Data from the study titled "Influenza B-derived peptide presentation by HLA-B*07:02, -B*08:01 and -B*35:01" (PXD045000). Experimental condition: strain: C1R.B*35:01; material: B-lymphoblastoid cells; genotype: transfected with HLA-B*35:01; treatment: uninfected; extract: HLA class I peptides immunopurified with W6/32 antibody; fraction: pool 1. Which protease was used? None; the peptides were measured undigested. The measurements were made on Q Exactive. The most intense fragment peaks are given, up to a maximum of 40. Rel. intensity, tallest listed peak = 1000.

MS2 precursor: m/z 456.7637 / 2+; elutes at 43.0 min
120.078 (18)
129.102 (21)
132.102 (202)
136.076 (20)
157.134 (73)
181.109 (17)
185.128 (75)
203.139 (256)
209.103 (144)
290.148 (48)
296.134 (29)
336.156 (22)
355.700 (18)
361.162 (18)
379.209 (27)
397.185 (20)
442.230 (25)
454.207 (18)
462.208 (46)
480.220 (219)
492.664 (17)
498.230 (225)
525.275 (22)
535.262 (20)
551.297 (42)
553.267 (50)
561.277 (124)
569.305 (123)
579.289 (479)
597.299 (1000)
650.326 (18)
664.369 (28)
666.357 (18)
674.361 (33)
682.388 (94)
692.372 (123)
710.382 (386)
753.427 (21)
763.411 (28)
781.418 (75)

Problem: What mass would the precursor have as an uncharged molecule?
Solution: M = (m/z − 1.00728) × 2 = 911.513 Da.

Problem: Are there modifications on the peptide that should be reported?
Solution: No.

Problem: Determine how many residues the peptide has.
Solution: Residue count: 9.

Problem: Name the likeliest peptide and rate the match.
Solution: HASTTVLAL (almost certain, 99%)

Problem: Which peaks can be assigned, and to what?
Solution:
| m/z | ion |
|---|---|
| 132.102 | y1 |
| 181.109 | a2 |
| 185.128 | y2-18 |
| 203.139 | y2 |
| 209.103 | b2 |
| 290.148 | b6-18(2+) |
| 296.134 | b3 |
| 397.185 | b4 |
| 480.220 | b5-18 |
| 498.230 | b5 |
| 569.305 | a6 |
| 579.289 | b6-18 |
| 597.299 | b6 |
| 682.388 | a7 |
| 692.372 | b7-18 |
| 710.382 | b7 |
| 753.427 | a8 |
| 763.411 | b8-18 |
| 781.418 | b8 |